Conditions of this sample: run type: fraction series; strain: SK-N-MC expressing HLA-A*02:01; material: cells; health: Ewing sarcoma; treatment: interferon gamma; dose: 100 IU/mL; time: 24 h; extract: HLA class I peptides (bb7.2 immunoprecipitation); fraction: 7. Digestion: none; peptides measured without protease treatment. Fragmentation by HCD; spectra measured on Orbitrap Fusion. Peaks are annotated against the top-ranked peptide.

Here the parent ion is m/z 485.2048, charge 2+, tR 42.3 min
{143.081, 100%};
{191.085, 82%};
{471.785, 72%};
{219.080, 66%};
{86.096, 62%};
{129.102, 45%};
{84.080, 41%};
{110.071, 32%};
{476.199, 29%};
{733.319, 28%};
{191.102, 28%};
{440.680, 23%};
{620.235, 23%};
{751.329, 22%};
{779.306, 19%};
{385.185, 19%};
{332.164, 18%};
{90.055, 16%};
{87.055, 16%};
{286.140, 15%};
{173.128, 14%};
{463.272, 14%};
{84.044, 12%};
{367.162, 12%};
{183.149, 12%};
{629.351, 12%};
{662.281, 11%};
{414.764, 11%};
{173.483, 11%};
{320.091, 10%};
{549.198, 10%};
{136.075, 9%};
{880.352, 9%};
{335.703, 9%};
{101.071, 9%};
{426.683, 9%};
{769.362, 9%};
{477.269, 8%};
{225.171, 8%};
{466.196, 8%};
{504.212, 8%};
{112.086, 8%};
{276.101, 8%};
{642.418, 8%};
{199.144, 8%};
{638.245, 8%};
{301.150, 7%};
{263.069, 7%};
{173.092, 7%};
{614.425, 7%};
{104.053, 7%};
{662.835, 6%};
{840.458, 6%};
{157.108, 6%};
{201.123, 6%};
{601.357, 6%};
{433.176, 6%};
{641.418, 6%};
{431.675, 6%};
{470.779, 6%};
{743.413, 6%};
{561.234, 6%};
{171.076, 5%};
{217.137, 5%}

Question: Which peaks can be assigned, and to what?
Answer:
84.044 immonium Q-17
86.096 immonium L/I
90.055 y1
101.071 immonium Q
104.053 immonium M
173.092 y2-18
191.085 a2
191.102 y2
219.080 b2
286.140 int(LGD)
301.150 y3-18
320.091 int(GDM[Oxidation])
332.164 b3
433.176 int(LGDM[Oxidation])
466.196 y4
476.199 prec-18^2
504.212 b5
620.235 y6-18
638.245 y6
733.319 y7-18
751.329 y7
779.306 b7
880.352 b8

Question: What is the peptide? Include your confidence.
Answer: {"SMLGDM[Oxidation]QTA": "99%"}

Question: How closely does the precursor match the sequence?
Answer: By calculation the m/z is 485.2044, which means an error of +0.8 ppm.

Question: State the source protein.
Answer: Kelch-like protein 12 (KLHL12, Q53G59), residues 407 to 415.

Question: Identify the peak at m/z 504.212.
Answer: m/z 504.212 is labelled b5, which refers to the first 5 residues (SMLGD), charge 1+.

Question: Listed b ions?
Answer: b2, b3, b5, b7 and b8.